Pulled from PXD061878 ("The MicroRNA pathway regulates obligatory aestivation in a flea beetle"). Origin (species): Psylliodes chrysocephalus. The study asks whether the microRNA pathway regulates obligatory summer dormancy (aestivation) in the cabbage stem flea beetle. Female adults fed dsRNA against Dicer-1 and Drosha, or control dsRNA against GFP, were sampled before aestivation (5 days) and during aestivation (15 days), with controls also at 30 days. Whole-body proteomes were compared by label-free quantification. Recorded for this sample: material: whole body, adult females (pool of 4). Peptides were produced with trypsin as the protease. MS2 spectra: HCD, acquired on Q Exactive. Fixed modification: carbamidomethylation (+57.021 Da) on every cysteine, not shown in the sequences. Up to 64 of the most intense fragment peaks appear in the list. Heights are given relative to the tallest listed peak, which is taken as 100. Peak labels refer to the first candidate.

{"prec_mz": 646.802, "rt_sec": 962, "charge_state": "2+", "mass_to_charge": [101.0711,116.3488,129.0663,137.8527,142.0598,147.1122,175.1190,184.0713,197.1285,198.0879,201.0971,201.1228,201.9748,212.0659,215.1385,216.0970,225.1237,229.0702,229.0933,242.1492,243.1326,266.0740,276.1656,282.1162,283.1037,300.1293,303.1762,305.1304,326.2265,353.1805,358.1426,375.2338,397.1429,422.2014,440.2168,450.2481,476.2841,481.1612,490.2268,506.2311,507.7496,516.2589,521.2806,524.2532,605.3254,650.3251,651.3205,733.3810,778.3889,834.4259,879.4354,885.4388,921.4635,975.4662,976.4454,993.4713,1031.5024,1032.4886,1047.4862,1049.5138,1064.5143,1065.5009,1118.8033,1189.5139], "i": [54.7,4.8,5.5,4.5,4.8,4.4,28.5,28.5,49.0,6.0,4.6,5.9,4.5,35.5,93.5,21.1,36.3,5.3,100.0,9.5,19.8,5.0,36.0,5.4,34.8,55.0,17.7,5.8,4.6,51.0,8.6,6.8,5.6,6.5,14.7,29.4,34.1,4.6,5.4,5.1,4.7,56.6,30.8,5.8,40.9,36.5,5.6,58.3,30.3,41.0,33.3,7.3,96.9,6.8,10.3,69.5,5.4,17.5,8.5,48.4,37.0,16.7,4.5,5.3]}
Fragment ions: 175.1190 = y1 +R; 303.1762 = y2 +Q; 450.2481 = y3 +F; 521.2806 = y4 +A; 650.3251 = y5 +E; 778.3889 = y6 +Q; 879.4354 = y7 +T; 440.2168 = y7++; 993.4713 = y8 +N; 1064.5143 = y9 +A; 229.0933 = b2 +NN; 300.1293 = b3 +A; 975.4662 = y8-H2O; 976.4454 = y8-NH3; 1047.4862 = y9-NH3; 524.2532 = y9-NH3++; 212.0659 = b2-NH3; 282.1162 = b3-H2O; 283.1037 = b3-NH3; 397.1429 = b4-NH3; 201.0971 = a2; 101.0711 = Q immonium
Interpretation: NNANTQEAFQR (prob. 99%)
PTMs: none
Molecular formula: C52H81N19O20
Bond coverage: 9 of 10
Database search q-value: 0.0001
Protein: Elongation factor 1-gamma (PSYICH_LOCUS10838, A0A9P0D676)
Position in protein: 120-130
Measured neutral mass: 1291.589 Da
Residues the ladder does not order: none